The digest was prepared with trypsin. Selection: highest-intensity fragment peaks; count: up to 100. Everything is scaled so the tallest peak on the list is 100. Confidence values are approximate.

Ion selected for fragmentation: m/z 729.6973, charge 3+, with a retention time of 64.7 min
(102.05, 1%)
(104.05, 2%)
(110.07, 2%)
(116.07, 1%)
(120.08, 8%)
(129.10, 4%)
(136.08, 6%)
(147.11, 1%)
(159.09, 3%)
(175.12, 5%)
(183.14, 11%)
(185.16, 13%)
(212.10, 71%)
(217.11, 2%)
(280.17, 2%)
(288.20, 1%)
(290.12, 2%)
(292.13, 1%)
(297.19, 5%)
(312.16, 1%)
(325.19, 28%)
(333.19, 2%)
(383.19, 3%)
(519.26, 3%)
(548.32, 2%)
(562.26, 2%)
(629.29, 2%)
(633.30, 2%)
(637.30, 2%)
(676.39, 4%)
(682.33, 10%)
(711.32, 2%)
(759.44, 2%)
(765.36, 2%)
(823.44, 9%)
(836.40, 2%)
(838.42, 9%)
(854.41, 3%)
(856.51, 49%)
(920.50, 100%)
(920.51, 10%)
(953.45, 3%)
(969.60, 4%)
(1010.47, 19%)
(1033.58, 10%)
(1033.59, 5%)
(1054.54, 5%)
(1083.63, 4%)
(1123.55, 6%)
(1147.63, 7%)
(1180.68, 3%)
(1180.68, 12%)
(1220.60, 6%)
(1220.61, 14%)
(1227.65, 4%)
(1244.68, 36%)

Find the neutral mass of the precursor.
2186.070 Da [(m/z − 1.00728) × 3].

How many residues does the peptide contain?
A total of 20 residues.

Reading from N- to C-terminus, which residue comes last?
R, that is, arginine.

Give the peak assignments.
1010.47: y9 | 1220.61: y11 | 682.33: y5 | 838.42: y7 | 120.08: immonium F | 136.08: immonium Y | 1123.55: y10 | 175.12: y1 | 519.26: y4 | 159.09: immonium W | 854.41: b8 | 953.45: y8 | 836.40: b8-H2O | 333.19: y3 | 765.36: b7-H2O

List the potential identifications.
{"FSQSLGYALPIGDGVYWASR": "confident, 99%"}

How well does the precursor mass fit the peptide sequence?
Calculated m/z: 729.7005; error: -4.4 ppm.